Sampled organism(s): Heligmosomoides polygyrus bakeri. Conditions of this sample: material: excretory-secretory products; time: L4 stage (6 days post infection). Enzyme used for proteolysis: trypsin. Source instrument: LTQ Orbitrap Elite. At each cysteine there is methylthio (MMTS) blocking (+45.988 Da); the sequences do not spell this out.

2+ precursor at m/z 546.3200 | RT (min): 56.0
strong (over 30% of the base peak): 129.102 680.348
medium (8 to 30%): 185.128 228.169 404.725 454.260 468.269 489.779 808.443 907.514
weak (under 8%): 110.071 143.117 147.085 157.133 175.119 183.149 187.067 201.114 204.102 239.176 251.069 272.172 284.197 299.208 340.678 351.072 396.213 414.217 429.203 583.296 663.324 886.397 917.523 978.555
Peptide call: IAVKPDGVHR
Posterior probability: 99%
Competing matches: nothing close
Calculated monoisotopic mass: 1090.6247 Da
Error: +0.7 ppm
Intensity explained: 78%
Bonds covered: 7 of 9
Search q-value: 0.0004
Protein match: Nucleoside diphosphate kinase (HPBE_LOCUS6223, A0A183FHH5)
Termini: one end was not made by the enzyme
Residues the ladder does not order: G7-H9
Identified fragments:
y1	175.119
y4	468.269
y5	583.296
y6	680.348
y6++	340.678
y7	808.443
y7++	404.725
y8	907.514
y8++	454.260
y9	978.555
y9++	489.779
b2	185.128
b3	284.197
b9	917.523
y6-NH3	663.324
y7-NH3++	396.213
a2	157.133
int VK	228.169
int AVK	299.208
imm H	110.071